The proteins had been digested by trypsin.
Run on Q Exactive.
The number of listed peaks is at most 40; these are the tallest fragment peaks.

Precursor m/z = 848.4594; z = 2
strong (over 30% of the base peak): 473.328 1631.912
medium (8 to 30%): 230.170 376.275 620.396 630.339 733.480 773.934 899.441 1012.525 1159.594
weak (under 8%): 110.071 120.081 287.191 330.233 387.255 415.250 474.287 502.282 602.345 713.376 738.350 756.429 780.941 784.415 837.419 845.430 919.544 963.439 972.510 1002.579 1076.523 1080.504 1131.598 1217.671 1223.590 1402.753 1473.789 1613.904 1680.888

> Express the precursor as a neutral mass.
1694.904 Da, obtained as 2 × (m/z − 1.00728).

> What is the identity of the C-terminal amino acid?
Lysine, symbol K.

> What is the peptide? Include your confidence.
[TMT6plex]-GQSQM[Oxidation]ADIFPK[TMT6plex] (99%)

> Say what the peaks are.
y(2) 473.328 | b(7)-CH4SO 899.441 | tag ion 230.170 | b(9)-CH4SO 1159.594 | b(8)-CH4SO 1012.525 | y(3) 620.396 | y(4) 733.480 | b(4) 630.339 | y(1) 376.275 | b(7) 963.439 | b(2) 415.250 | a(4) 602.345 | b(3) 502.282 | b(1) 287.191 | y(6) 919.544 | b(5)-CH4SO 713.376 | a(2) 387.255 | b(9) 1223.590 | b(8) 1076.523 | y(7)-CH4SO 1002.579 | a(3) 474.287 | b(6)-CH4SO 784.415 | imm. F 120.081 | y(9)-CH4SO 1217.671

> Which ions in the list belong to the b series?
b1, b2, b3, b4, b7, b8 and b9.

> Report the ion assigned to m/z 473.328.
m/z 473.328 is labelled y(2), which refers to the last 2 residues (PK), charge 1+.

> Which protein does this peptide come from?
HTH-type transcriptional regulator MhqR (mhqR, A0A6N3DGZ3), residues 100 to 110 (other genes whose proteins hold it: 5).